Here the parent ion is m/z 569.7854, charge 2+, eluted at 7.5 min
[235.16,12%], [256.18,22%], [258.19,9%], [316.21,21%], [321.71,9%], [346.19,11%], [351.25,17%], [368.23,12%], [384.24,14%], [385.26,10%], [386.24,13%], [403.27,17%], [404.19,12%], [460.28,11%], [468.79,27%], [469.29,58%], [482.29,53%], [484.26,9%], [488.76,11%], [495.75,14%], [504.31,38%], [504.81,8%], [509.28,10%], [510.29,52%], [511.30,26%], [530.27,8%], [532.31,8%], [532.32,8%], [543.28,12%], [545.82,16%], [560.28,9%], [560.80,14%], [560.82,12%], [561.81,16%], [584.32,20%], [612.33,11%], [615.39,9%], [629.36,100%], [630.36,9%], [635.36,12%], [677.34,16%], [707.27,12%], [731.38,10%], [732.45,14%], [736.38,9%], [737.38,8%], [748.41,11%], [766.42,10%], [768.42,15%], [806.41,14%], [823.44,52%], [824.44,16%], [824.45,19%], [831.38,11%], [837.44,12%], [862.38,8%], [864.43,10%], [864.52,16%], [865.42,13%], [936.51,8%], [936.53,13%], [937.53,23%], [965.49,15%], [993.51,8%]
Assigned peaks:
- y(3) +QQK, 403.27
- y(4) +E, 532.32
- y(5) +P, 629.36
- y(6) +H, 766.42
- y(7) +G, 823.44
- y(8) +I, 936.53
- y(8)++, 468.79
- y(9)++ +A, 504.31
- b(3) +MAI, 316.21
- b(5) +GH, 510.29
- b(7) +PE, 736.38
- b(8) +Q, 864.52
- y(2)-NH3, 258.19
- y(3)-NH3, 386.24
- y(5)-NH3, 612.33
- y(6)-H2O, 748.41
- y(7)-NH3, 806.41
- a(5), 482.29
- p-H2O++, 560.80
- y(5) isotope, 630.36
- y(7) isotope, 824.44
Interpretation: MAIGHPEQQK (firm)
Modifications: none
Calculated monoisotopic mass: 1137.5601 Da
Precursor error: -3.4 ppm
Explained intensity: 46%
Bonds covered: 8 of 9
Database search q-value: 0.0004
Protein's organism: Saccharomyces cerevisiae
Observed mass: 1137.556 Da
Residues whose order the peaks leave open: Q9-K10

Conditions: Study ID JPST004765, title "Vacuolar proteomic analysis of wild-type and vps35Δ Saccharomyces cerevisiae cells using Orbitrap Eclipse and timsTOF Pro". The sample was taken from Saccharomyces cerevisiae. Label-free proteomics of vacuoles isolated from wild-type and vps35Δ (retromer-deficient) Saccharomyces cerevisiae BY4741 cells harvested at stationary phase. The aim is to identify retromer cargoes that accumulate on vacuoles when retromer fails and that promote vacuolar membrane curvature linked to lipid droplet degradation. Experimental condition: strain: BY4741; material: isolated vacuoles; genotype: vps35 deletion; time: stationary phase. The proteins underwent trypsin digestion. Fragments were measured at unit resolution, so match them within 0.5 m/z.